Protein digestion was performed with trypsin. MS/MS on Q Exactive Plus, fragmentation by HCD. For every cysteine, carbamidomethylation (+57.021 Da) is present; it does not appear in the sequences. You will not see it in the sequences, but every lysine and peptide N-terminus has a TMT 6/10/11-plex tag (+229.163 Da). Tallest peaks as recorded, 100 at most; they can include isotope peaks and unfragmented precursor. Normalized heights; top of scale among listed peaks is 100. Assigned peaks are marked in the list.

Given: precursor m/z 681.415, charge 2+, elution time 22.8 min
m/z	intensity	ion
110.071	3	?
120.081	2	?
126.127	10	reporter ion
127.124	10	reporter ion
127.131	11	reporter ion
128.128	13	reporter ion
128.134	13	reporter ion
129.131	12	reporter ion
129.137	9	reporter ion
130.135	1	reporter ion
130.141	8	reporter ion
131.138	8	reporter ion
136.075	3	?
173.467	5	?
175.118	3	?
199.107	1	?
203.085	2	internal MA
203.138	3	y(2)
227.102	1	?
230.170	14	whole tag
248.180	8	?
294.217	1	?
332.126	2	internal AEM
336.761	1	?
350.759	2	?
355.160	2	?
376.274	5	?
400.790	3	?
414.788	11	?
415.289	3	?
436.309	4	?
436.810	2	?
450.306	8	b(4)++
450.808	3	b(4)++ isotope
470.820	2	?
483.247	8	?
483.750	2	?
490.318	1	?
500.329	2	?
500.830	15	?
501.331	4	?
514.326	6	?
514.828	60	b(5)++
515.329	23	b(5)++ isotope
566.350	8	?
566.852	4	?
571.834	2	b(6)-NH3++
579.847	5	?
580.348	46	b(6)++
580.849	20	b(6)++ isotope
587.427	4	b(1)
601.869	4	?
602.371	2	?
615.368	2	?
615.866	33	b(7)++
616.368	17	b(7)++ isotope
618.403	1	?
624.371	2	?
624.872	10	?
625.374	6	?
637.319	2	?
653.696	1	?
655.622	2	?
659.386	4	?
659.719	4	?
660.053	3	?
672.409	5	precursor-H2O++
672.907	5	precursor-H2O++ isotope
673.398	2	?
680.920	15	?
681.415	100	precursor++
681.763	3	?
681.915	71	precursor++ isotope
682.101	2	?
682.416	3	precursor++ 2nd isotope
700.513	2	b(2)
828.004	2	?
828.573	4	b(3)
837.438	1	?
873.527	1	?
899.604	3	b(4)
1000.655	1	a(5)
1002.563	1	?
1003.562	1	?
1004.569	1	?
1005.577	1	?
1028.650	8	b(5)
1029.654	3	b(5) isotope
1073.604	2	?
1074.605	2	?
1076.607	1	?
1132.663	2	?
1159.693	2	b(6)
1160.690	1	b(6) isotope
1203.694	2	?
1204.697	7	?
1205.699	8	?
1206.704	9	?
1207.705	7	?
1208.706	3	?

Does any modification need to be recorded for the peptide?
None.

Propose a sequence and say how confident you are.
KLQAEMAI
Assignment confidence: near certain
Also possible: none close

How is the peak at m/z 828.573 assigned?
m/z 828.573 is labelled b(3), which refers to the first 3 residues (KLQ), charge 1+.

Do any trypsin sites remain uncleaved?
It contains 1, located after K1.

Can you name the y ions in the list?
y2.